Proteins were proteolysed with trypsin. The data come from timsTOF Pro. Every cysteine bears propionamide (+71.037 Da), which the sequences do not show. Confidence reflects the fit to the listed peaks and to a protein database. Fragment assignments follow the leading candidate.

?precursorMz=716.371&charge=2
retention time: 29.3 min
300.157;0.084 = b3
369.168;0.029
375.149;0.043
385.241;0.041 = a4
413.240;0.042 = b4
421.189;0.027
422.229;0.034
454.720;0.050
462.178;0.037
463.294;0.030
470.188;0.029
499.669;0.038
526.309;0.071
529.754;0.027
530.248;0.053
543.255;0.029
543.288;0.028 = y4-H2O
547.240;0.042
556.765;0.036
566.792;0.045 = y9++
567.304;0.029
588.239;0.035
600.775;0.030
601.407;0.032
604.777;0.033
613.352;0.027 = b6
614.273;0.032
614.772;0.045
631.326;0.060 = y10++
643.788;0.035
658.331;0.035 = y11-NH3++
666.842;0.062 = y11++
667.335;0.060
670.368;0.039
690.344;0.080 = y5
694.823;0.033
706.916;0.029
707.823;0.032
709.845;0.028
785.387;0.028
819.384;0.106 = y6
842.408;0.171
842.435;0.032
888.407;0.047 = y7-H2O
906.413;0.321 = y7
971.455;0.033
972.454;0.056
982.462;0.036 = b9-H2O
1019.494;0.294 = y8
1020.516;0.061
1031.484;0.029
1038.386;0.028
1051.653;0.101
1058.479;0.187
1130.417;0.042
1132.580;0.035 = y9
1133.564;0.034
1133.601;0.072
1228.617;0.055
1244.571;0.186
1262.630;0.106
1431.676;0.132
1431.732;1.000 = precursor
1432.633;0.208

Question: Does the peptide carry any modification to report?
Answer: No modifications to list.

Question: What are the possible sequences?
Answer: VAELLSEEEREK - near certain

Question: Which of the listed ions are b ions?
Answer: b3, b4 and b6.

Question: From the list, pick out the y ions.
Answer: y5, y6, y7, y8, y9, y10 and y11.

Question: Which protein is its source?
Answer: Janus kinase and microtubule-interacting protein 3 (JAKMIP3, Q5VZ66), residues 759 to 770.